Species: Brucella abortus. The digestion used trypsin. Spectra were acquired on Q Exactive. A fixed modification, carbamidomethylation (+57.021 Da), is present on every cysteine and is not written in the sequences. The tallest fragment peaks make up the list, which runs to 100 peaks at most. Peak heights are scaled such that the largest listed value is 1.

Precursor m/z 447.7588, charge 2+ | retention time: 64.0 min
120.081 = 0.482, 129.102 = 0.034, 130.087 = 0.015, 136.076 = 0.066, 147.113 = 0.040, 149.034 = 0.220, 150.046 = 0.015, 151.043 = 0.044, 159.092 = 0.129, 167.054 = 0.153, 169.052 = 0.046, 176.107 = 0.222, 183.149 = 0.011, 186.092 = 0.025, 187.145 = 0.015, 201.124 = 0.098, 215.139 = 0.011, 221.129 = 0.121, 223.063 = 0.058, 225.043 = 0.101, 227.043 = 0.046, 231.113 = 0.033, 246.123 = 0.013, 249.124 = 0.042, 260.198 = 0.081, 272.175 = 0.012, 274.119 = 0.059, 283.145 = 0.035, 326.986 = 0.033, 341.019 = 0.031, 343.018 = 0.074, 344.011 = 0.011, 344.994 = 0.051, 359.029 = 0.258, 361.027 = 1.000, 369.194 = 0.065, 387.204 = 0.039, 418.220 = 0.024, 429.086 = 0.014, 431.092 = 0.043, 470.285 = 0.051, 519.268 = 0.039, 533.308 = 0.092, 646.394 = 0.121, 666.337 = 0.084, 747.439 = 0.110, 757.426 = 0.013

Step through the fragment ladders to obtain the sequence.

The neutral mass of the precursor (m/z 447.7588, 2+) is 893.503 Da.

Reading the y ions from the C-terminus, with water plus a proton (19.018) as the start:
y1 147.113: +128.095 = K
y2 260.198: +113.085 = L/I
y4 533.308: +273.110 = perhaps C(+57.02) + L/I, or S + W (order unknown)
y5 646.394: +113.086 = L/I
y6 747.439: +101.045 = T
Taking the last y ion from MH+ leaves 147.07 = F

Reading, N- to C-terminus: FTL(273.110 Da)LK (unresolved stretches are given as masses). Leu and Ile weigh the same, so both are written L.

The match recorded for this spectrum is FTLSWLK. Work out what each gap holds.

273.110: SW, 273.111 by calculation
Its calculated mass is 893.501 Da, and the precursor gives 893.503.

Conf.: firm, 99%
Annotated peaks: y(1) at 147.113, y(2) at 260.198, y(4) at 533.308, y(5) at 646.394, y(6) at 747.439, b(2) at 249.124, y(1)-H2O at 129.102, y(1)-NH3 at 130.087, b(2)-H2O at 231.113, a(2) at 221.129, LSW-H2O internal at 369.194, LSW internal at 387.204, immonium F at 120.081, immonium W at 159.092